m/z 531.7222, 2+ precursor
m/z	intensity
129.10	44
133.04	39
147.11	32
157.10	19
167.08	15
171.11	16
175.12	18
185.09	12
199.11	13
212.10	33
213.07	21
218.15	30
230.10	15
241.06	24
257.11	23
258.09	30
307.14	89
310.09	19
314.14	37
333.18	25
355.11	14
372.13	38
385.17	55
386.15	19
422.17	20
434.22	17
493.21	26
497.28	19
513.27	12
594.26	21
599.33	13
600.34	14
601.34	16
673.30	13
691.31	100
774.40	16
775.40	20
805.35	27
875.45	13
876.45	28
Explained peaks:
147.11,y1+ +K
307.14,y2+ +C[Carbamidomethyl]
422.17,y3+ +D
493.21,y4+ +A
594.26,y5+ +T
691.31,y6+ +P
805.35,y7+ +N
258.09,b2+ +C[Carbamidomethyl]P
372.13,b3+ +N
129.10,y1-H2O+
673.30,y6-H2O+
355.11,b3-NH3+
133.04,a1+
230.10,a2+
171.11,int PT-CO
199.11,int PT
212.10,int PN
385.17,int PTAD
Sequences that fit:
- C[Carbamidomethyl]PNPTADC[Carbamidomethyl]K (confidence 0.99)
Theoretical neutral mass: 1061.4270 Da
From protein: CD59 glycoprotein (CD59, P13987)
Taxon: Homo sapiens

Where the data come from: Sample organism: Homo sapiens. Recorded for this sample: clinical group: histologically normal; time: adult; material: frontal cortex; extract: basic reversed-phase peptide fractionation; method: basic reversed-phase fractionation, LTQ Orbitrap Elite; fraction: 10. Fragment ions were generated by HCD.